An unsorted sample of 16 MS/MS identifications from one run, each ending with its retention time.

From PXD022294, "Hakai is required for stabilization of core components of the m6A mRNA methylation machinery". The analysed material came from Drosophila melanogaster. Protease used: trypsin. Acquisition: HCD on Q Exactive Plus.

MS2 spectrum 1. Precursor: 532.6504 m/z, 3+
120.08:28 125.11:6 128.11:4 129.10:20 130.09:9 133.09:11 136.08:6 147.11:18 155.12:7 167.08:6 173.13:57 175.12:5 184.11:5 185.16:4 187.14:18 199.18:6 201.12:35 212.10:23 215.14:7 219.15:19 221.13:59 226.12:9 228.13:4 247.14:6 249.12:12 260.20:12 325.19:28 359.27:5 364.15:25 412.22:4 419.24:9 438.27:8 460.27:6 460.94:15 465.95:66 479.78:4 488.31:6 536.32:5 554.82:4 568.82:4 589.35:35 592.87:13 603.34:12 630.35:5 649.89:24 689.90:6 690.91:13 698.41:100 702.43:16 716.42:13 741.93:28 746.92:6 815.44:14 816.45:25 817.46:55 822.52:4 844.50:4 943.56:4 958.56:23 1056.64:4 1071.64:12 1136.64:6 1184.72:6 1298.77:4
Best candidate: LSPNLINKIDEVIK
Est. probability: 99%
Fragment assignments:
ion	m/z
y1	147.11
y2	260.20
y3	359.27
y4	488.31
y5	603.34
y6	716.42
y8	958.56
y8^2+	479.78
y9	1071.64
y9^2+	536.32
y10	1184.72
y10^2+	592.87
y11	1298.77
y11^2+	649.89
y12^2+	698.41
y12^3+	465.95
y13^2+	741.93
b2	201.12
b4	412.22
b10^2+	554.82
y1-18	129.10
y1-17	130.09
y12-17^2+	689.90
a2	173.13
internal PNL	325.19
internal PNLI	438.27
Likely interfering peptide: TFDIGIFPR, 2+, precursor 533.29. Ions: y1 175.12, b2 249.12, b3 364.15, y3 419.24, y5 589.35, y6 702.43, y7 817.46
Eluted at 173.2 min

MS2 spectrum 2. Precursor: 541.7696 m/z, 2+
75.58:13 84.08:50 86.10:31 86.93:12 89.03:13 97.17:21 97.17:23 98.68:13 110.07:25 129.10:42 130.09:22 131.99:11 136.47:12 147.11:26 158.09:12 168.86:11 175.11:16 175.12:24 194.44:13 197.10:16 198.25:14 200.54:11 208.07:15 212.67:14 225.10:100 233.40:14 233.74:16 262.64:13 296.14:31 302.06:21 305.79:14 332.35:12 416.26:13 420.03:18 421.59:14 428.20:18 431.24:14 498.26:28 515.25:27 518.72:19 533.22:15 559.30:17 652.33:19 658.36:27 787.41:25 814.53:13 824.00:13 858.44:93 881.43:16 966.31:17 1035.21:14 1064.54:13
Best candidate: SHAEVQNAAR
Est. probability: 99%
Fragment assignments:
ion	m/z
y1	175.12
y4	431.24
y5	559.30
y6	658.36
y7	787.41
y8	858.44
y9^2+	498.26
b2	225.10
b3	296.14
y1-17	158.09
a2	197.10
immonium H	110.07
Eluted at 12.8 min

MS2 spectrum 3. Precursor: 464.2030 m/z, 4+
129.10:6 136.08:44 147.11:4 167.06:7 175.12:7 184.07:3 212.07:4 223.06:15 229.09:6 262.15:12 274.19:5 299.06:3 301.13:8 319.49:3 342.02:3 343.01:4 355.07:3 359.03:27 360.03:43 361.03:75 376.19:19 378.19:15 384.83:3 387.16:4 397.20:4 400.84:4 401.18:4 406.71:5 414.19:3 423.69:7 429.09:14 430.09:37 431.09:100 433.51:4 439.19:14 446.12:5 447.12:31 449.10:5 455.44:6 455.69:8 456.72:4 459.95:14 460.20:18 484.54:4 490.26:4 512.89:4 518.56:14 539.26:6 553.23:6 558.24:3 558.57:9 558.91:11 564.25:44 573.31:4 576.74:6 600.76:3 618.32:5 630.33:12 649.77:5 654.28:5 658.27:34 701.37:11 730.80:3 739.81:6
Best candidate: YHNNRRDEDDYNSR
Est. probability: 99%
Fragment assignments:
ion	m/z
y1	175.12
y2	262.15
y3	376.19
y4	539.26
y5	654.28
y12^3+	518.56
y13^3+	564.25
b2	301.13
b7^3+	319.49
b9^2+	600.76
b9^3+	400.84
b10^2+	658.27
b10^3+	439.19
b11^2+	739.81
b10-17^2+	649.77
b11-18^2+	730.80
precursor-17^4+	459.95
internal RDE	401.18
immonium Y	136.08
precursor-17^4+ isotope	460.20
Eluted at 13.5 min

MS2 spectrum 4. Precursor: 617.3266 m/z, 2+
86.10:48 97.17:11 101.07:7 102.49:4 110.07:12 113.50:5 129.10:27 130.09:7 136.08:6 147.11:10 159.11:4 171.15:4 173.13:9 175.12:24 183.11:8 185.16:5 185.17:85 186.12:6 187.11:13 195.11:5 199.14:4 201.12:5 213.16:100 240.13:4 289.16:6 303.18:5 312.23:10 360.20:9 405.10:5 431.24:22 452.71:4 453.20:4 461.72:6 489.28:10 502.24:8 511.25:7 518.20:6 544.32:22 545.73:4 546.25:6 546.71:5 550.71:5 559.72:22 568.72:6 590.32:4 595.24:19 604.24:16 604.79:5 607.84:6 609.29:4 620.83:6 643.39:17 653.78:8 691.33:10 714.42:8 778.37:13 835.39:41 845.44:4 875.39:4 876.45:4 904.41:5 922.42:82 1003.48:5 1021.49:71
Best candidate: LVVSGSSDNSIR
Est. probability: 99%
Fragment assignments:
ion	m/z
y1	175.12
y4	489.28
y6	691.33
y7	778.37
y8	835.39
y9	922.42
y9^2+	461.72
y10	1021.49
y10^2+	511.25
b2	213.16
b3	312.23
y9-18	904.41
y9-18^2+	452.71
y9-17^2+	453.20
y10-18	1003.48
y10-18^2+	502.24
a2	185.17
internal VS-28	159.11
internal VV-28	171.15
internal SI-28	173.13
internal SI-18	183.11
internal VS	187.11
internal VV	199.14
internal SI	201.12
immonium L/I	86.10
Eluted at 67.1 min

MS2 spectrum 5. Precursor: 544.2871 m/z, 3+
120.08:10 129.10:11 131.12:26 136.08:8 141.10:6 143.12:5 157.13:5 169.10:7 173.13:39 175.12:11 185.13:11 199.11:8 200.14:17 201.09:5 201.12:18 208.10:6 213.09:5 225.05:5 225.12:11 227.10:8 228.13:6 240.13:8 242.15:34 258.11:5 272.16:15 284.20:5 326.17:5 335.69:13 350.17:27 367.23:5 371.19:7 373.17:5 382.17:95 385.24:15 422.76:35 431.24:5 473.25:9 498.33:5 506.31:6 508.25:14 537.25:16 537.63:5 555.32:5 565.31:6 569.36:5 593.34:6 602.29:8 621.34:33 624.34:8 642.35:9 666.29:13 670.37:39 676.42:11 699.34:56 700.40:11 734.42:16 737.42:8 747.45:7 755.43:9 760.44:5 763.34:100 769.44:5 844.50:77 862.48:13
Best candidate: TVAIIAEGIPENM(ox)TR
Est. probability: 99%
Fragment assignments:
ion	m/z
y1	175.12
y4	537.25
y5	666.29
y6	763.34
y6^2+	382.17
b2	201.12
b3	272.16
b4	385.24
b5	498.33
b6	569.36
b8	755.43
y4-64	473.25
y5-64	602.29
y6-64	699.34
y6-64^2+	350.17
y6-18^2+	373.17
b4-18	367.23
b8-18	737.42
a2	173.13
internal AEG	258.11
internal VAI	284.20
internal IAEG	371.19
Likely interfering peptide: HIEQLIQVPAAHFK, 3+, precursor 544.31. Ions: y3 431.24, b4 508.25, b5 621.34, y6 670.37, b6 734.42, y7 769.44, b7 862.48
Eluted at 127.1 min

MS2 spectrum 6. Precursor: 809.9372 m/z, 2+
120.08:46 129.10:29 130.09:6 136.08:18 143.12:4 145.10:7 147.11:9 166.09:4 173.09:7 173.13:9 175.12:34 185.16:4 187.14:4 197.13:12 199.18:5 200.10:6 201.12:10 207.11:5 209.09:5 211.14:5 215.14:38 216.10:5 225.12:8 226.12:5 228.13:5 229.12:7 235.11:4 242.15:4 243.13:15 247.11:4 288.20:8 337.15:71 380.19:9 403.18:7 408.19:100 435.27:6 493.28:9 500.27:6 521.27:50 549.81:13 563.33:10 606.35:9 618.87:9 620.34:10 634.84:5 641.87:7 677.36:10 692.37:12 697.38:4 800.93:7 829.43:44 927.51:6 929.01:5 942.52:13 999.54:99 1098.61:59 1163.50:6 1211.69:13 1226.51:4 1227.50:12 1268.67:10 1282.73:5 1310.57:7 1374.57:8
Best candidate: (pyro)-QPQALVGIHEQFLR
Est. probability: 99%
Fragment assignments:
ion	m/z
y1	175.12
y2	288.20
y3	435.27
y4	563.33
y5	692.37
y6	829.43
y7	942.52
y8	999.54
y8^2+	500.27
y9	1098.61
y9^2+	549.81
y10	1211.69
y10^2+	606.35
y11	1282.73
y11^2+	641.87
b2	209.09
b3	337.15
b4	408.19
b5	521.27
b6	620.34
b7	677.36
b9	927.51
y12-17^2+	697.38
a4	380.19
a5	493.28
precursor-18^2+	800.93
internal QA	200.10
internal PQ	226.12
immonium F	120.08
Eluted at 174.1 min

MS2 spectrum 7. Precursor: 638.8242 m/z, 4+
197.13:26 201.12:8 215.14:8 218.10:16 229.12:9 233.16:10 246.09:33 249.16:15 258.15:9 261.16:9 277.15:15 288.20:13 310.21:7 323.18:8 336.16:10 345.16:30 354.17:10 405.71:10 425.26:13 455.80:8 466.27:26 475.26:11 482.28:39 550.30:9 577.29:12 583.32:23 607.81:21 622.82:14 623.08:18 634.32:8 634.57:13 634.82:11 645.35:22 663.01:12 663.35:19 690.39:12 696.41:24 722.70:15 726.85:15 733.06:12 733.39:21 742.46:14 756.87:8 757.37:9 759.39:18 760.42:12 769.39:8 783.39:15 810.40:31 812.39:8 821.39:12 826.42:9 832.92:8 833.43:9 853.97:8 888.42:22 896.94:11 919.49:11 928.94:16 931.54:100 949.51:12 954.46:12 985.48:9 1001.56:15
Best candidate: (pyro)-QFKPVISQEAGHM(ox)LVENYGHLR
Est. probability: 99%
Fragment assignments:
ion	m/z
y2	288.20
y3	425.26
y4	482.28
y5	645.35
y5^2+	323.18
y6	759.39
y7	888.42
y13^2+	756.87
y14^2+	821.39
y16^2+	928.94
y17^2+	985.48
y19^3+	722.70
b5	583.32
b6	696.41
b13^2+	726.85
b14^2+	783.39
b15^2+	832.92
b17^2+	954.46
y14-18^2+	812.39
y16-64^2+	896.94
precursor-64^4+	622.82
precursor-18^4+	634.32
precursor-17^4+	634.57
internal PVI	310.21
precursor-64^4+ isotope	623.08
precursor-17^4+ isotope	634.82
y13^2+ isotope	757.37
b15^2+ isotope	833.43
Eluted at 154.1 min

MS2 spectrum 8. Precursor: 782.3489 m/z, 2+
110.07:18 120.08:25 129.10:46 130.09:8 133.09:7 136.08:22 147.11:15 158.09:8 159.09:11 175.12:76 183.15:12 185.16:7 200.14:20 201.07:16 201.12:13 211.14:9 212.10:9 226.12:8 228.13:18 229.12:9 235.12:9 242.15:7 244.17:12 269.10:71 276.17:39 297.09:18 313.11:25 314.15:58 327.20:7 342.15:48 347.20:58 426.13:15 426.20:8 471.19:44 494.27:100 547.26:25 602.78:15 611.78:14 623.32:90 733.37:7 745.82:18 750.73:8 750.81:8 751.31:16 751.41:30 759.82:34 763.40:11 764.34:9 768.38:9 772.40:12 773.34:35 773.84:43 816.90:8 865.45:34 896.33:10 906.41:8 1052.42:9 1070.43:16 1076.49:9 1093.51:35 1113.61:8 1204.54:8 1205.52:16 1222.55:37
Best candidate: C(nem)IEC(nem)NKEFATR
Est. probability: 99%
Fragment assignments:
ion	m/z
y1	175.12
y2	276.17
y3	347.20
y4	494.27
y5	623.32
y6	751.41
y7	865.45
y8	1093.51
y8^2+	547.26
y9	1222.55
y9^2+	611.78
b2	342.15
b3	471.19
b7	1070.43
y1-17	158.09
y8-17	1076.49
y9-18	1204.54
y9-17	1205.52
y9-18^2+	602.78
b7-18	1052.42
a1	201.07
a2	314.15
precursor-18^2+	773.34
precursor-17^2+	773.84
immonium F	120.08
Eluted at 136.1 min

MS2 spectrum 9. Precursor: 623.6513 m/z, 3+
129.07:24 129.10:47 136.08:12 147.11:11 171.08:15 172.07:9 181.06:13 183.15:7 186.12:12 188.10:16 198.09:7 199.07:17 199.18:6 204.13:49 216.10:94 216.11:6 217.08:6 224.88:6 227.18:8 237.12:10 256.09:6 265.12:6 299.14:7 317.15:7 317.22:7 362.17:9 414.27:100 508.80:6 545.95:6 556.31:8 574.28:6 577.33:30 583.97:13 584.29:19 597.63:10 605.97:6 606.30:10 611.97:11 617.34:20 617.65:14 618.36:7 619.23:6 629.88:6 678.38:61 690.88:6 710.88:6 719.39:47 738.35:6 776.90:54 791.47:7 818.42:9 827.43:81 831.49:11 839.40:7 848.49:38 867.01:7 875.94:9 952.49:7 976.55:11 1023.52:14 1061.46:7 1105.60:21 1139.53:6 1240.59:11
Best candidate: TNTDGFKEQGITYPIGK
Est. probability: 99%
Fragment assignments:
ion	m/z
y1	147.11
y2	204.13
y3	317.22
y4	414.27
y5	577.33
y6	678.38
y7	791.47
y8	848.49
y9	976.55
y10	1105.60
y11^2+	617.34
y12^2+	690.88
y13^2+	719.39
y14^2+	776.90
y15^2+	827.43
b2	216.10
b3	317.15
y1-18	129.10
y2-18	186.12
y13-17^2+	710.88
y15-18^2+	818.42
y16-17^2+	875.94
b2-18	198.09
b2-17	199.07
b3-18	299.14
b6-17	619.23
b10-17	1061.46
a2	188.10
precursor-18^3+	617.65
internal TD	217.08
internal TY-28	237.12
internal TY	265.12
internal TYP	362.17
immonium Y	136.08
Eluted at 110.6 min

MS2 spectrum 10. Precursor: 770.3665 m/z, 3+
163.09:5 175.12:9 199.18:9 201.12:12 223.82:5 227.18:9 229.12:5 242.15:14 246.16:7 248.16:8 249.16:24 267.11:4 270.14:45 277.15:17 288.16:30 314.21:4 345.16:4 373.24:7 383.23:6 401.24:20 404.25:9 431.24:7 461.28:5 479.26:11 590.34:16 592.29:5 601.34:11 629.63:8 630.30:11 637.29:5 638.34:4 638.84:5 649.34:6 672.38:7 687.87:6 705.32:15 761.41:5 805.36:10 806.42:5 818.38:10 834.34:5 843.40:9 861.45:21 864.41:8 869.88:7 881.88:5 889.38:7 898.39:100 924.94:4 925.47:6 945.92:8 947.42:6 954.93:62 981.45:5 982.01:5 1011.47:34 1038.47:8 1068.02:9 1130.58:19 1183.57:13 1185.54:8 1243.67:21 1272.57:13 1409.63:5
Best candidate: SSLLLGEAEHSFGYC(nem)ETGRK
Est. probability: 99%
Fragment assignments:
ion	m/z
y4	461.28
y6	818.38
y7	981.45
y8	1038.47
y9	1185.54
y10	1272.57
y11	1409.63
y11^2+	705.32
y13^2+	805.36
y14^2+	869.88
y15^2+	898.39
y16^2+	954.93
y17^2+	1011.47
y18^2+	1068.02
b3	288.16
b4	401.24
y15-18^2+	889.38
y16-18^2+	945.92
b3-18	270.14
b4-18	383.23
a4	373.24
internal LL-28	199.18
internal SL	201.12
internal LL	227.18
internal EH	267.11
internal SLL	314.21
Eluted at 155.3 min

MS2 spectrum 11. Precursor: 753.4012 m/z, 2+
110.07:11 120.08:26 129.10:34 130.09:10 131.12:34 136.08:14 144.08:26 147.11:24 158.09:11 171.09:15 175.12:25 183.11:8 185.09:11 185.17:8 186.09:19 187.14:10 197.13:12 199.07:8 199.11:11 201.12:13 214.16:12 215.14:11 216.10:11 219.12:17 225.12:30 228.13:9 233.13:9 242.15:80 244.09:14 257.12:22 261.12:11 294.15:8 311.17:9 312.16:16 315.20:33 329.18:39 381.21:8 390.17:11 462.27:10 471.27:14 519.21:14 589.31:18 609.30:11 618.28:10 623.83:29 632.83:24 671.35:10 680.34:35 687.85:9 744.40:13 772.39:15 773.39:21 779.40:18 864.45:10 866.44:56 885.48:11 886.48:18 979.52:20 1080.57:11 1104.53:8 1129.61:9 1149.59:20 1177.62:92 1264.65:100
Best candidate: LQSPTLSVASEAFR
Est. probability: 99%
Fragment assignments:
ion	m/z
y1	175.12
y5	609.30
y6	680.34
y7	779.40
y8	866.44
y9	979.52
y10	1080.57
y11	1177.62
y11^2+	589.31
y12	1264.65
y12^2+	632.83
b2	242.15
b3	329.18
y1-17	158.09
y12-18^2+	623.83
y13-18^2+	687.85
b2-17	225.12
b3-18	311.17
b3-17	312.16
a2	214.16
precursor-18^2+	744.40
internal LS-18	183.11
internal SP	185.09
internal TL-28	187.14
internal TL-18	197.13
internal PT	199.11
internal LS	201.12
internal TL	215.14
internal QS	216.10
immonium F	120.08
Eluted at 147.9 min

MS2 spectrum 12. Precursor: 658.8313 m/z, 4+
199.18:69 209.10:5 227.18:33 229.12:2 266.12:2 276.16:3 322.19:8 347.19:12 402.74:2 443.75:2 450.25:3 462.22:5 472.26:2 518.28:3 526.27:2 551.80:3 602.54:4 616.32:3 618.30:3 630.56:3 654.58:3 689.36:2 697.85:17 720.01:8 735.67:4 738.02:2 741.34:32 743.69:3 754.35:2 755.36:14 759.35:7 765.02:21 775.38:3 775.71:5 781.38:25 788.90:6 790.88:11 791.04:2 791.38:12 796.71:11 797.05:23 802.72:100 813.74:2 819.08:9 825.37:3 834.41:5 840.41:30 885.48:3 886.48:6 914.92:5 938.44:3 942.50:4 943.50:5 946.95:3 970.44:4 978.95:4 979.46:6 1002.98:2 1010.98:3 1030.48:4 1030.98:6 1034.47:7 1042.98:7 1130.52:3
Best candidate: LLLAHQQM(ox)TADYEKVRQEDAEK
Est. probability: 99%
Fragment assignments:
ion	m/z
y2	276.16
y3	347.19
y4	462.22
y9^2+	551.80
y10^2+	616.32
y11^2+	697.85
y12^2+	755.36
y13^2+	790.88
y15^2+	914.92
y16^2+	978.95
y17^2+	1042.98
y18^3+	741.34
y19^3+	765.02
y20^3+	802.72
y21^3+	840.41
y21^4+	630.56
b2	227.18
b7^2+	402.74
y16-64^2+	946.95
y16-17^2+	970.44
y17-64^2+	1010.98
y17-17^2+	1034.47
a2	199.18
precursor-17^4+	654.58
internal AH	209.10
internal HQ	266.12
internal LAH	322.19
internal LAHQ	450.25
y13^2+ isotope	791.38
y16^2+ isotope	979.46
Eluted at 82.9 min

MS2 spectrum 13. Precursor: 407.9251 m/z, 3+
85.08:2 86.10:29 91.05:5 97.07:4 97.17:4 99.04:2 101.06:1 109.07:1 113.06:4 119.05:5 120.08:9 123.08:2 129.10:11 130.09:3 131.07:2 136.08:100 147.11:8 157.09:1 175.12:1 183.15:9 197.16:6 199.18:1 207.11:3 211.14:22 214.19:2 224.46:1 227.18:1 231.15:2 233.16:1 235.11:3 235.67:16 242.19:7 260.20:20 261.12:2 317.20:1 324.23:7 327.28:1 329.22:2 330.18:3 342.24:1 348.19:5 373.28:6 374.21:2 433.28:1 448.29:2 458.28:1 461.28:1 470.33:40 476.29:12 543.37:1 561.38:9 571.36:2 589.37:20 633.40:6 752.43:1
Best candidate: KLSFLYPLLK
Est. probability: 99%
Fragment assignments:
ion	m/z
y1	147.11
y2	260.20
y3	373.28
y4	470.33
y4^2+	235.67
y5	633.40
y5^2+	317.20
b2	242.19
b3	329.22
b4	476.29
b5	589.37
b6	752.43
y1-18	129.10
y1-17	130.09
b4-18	458.28
b5-18	571.36
a2	214.19
a4	448.29
a5	561.38
internal PL-28	183.15
internal LL-28	199.18
internal SF-28	207.11
internal PL	211.14
internal LL	227.18
internal SF	235.11
internal YP	261.12
internal PLL	324.23
internal LSF-18	330.18
internal LSF	348.19
internal LYP	374.21
internal LSFL	461.28
immonium L/I	86.10
immonium F	120.08
immonium Y	136.08
Eluted at 176.5 min

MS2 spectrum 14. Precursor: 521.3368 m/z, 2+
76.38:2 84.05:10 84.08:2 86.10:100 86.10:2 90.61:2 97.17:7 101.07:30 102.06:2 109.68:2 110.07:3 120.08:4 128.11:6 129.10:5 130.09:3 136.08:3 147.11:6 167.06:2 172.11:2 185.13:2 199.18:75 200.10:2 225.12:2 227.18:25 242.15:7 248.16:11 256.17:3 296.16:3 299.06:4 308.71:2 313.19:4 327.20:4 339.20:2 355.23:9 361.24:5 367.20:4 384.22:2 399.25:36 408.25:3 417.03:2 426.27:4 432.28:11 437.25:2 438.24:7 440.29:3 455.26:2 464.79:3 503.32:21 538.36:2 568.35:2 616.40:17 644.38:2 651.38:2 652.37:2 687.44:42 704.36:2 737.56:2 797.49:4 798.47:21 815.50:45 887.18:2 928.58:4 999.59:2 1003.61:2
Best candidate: LLQALAALTK
Est. probability: 99%
Fragment assignments:
ion	m/z
y1	147.11
y2	248.16
y3	361.24
y4	432.28
y5	503.32
y6	616.40
y6^2+	308.71
y7	687.44
y8	815.50
y8^2+	408.25
y9	928.58
y9^2+	464.79
b2	227.18
b3	355.23
b4	426.27
y1-18	129.10
y1-17	130.09
y8-18	797.49
y8-17	798.47
y8-18^2+	399.25
a2	199.18
internal QA-28	172.11
internal AL	185.13
internal QA	200.10
internal LQ	242.15
internal ALA	256.17
internal LQA	313.19
internal ALAA	327.20
internal QALA	384.22
immonium Q-17	84.05
immonium K-17	84.08
immonium L/I	86.10
immonium Q	101.07
Eluted at 158.5 min

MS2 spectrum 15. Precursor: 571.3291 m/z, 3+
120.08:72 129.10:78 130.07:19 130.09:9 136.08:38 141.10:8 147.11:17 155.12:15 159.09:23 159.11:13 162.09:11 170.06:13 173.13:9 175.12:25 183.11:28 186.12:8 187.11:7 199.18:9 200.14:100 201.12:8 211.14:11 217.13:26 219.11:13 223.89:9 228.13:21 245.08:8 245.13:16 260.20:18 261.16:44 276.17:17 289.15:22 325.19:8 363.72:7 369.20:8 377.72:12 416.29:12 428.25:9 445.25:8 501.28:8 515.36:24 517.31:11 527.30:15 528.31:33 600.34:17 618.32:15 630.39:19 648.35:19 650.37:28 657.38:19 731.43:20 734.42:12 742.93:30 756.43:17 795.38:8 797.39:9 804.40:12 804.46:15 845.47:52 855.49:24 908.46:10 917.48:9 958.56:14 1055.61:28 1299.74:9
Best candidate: NLGKPFPLNTDVGVLK
Est. probability: 99%
Fragment assignments:
ion	m/z
y1	147.11
y2	260.20
y4	416.29
y5	515.36
y7	731.43
y8	845.47
y9	958.56
y10	1055.61
y10^2+	528.31
y12	1299.74
y12^2+	650.37
y14^2+	742.93
b2	228.13
b6	657.38
b7^2+	377.72
y1-18	129.10
y1-17	130.09
y14-17^2+	734.42
b7-17^2+	369.20
a2	200.14
internal GK	186.12
internal PL	211.14
internal PF-28	217.13
internal PF	245.13
internal PLN	325.19
immonium F	120.08
Eluted at 154.8 min

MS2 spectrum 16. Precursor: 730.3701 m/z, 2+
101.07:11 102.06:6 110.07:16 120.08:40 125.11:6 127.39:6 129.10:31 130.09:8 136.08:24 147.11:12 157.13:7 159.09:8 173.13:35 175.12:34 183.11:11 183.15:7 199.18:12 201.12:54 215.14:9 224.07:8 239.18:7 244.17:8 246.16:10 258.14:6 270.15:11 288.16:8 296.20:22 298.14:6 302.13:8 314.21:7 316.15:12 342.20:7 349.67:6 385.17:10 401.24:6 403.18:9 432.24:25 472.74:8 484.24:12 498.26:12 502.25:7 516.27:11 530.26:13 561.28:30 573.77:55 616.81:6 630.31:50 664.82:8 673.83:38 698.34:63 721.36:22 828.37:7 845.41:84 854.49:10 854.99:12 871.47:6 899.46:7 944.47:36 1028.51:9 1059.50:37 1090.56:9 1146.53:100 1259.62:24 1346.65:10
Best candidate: LSISDVFHEWAR
Est. probability: 99%
Fragment assignments:
ion	m/z
y1	175.12
y2	246.16
y3	432.24
y4	561.28
y5	698.34
y6	845.41
y7	944.47
y7^2+	472.74
y8	1059.50
y8^2+	530.26
y9	1146.53
y9^2+	573.77
y10	1259.62
y10^2+	630.31
y11	1346.65
y11^2+	673.83
b2	201.12
b3	314.21
b4	401.24
b5	516.27
b8	899.46
b9	1028.51
y6-17	828.37
y11-18^2+	664.82
b2-18	183.11
b3-18	296.20
b5-18	498.26
a2	173.13
a8	871.47
precursor-18^2+	721.36
internal SIS-18	270.15
internal SIS	288.16
internal ISD-18	298.14
internal SDV	302.13
internal ISD	316.15
internal SISD	403.18
immonium E	102.06
immonium H	110.07
immonium F	120.08
immonium W	159.09
Eluted at 203.6 min